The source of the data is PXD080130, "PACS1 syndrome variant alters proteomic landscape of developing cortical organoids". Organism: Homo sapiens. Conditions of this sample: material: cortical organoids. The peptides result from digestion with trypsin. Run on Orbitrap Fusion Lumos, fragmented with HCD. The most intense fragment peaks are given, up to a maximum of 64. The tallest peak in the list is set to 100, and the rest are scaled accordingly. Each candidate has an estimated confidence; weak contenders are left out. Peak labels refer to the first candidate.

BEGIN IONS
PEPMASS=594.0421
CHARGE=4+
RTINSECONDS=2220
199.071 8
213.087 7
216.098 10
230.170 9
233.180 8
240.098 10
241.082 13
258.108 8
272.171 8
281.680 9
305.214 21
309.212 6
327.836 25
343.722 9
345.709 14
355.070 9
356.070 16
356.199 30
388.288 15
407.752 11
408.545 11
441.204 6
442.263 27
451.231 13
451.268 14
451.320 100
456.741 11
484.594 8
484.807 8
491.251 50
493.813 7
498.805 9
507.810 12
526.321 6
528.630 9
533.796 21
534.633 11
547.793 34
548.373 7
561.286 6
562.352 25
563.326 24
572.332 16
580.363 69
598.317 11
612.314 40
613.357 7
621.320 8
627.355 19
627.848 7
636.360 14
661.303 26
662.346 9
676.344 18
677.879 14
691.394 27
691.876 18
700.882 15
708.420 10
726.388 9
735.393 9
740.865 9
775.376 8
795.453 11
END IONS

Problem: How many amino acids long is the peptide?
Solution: It has 13 residues.

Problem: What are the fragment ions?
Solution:
  216.10 int SQ
  240.10 int EQ-H2O
  258.11 int EQ
  281.68 y2-H2O(2+)
  305.21 tag ion
  309.21 b2(2+)
  343.72 b3-H3PO4(2+)
  345.71 y3-H2O(2+)
  407.75 b4-H3PO4(2+)
  441.20 b7(3+)
  451.32 y1
  456.74 b4(2+)
  491.25 b5-H3PO4(2+)
  547.79 b6-H3PO4(2+)
  562.35 y2-H2O
  580.36 y2
  612.31 b7-H3PO4(2+)
  661.30 b7(2+)
  676.34 b8-H3PO4(2+)
  691.39 y3-NH3
  708.42 y3
  740.87 b9-H3PO4(2+)
  795.45 y4

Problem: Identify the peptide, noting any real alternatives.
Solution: (tmtpro)-RRS(ph)QS(ph)IEQESQEK(tmtpro), probability 90%; (tmtpro)-RRS(ph)QSIEQES(ph)QEK(tmtpro), probability 5%

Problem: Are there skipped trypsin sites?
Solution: 2 in total, after R1 and R2.